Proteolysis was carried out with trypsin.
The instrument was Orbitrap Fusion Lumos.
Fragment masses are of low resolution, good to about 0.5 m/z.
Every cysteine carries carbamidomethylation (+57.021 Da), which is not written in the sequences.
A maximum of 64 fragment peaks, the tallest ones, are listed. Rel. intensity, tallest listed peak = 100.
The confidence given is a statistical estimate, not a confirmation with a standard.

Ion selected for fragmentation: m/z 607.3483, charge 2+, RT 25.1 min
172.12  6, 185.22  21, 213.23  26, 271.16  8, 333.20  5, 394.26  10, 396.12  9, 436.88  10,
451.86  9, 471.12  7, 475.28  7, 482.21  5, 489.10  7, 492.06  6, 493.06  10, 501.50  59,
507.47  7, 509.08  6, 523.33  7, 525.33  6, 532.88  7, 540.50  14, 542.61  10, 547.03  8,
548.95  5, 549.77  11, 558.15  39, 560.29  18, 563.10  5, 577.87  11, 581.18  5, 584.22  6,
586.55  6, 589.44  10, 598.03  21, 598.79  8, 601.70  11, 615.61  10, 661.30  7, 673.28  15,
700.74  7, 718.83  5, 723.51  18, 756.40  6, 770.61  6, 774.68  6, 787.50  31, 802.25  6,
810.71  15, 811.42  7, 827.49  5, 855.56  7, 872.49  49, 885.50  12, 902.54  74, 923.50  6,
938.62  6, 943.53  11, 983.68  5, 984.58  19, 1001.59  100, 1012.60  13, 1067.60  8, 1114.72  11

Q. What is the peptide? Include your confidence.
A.
- VLVDNLQREK, probability 99%

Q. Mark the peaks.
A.
560.29 y4
787.50 y6 +NL
394.26 y6^2+
902.54 y7 +D
451.86 y7^2+
1001.59 y8 +V
501.50 y8^2+
1114.72 y9 +L
558.15 y9^2+
213.23 b2 +VL
938.62 b8
1067.60 b9 +E
885.50 y7-NH3
983.68 y8-H2O
984.58 y8-NH3
523.33 b5-H2O
185.22 a2

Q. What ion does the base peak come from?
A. The ion at m/z 1001.59 is y8, corresponding to the last 8 residues (VDNLQREK), charge 1+.

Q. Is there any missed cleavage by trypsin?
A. 1 left uncut: after R8.

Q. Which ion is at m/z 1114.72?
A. The annotation at m/z 1114.72 is y9, which stands for the last 9 residues (LVDNLQREK), charge 1+.

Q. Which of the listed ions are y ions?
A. y4, y6, y7, y8 and y9.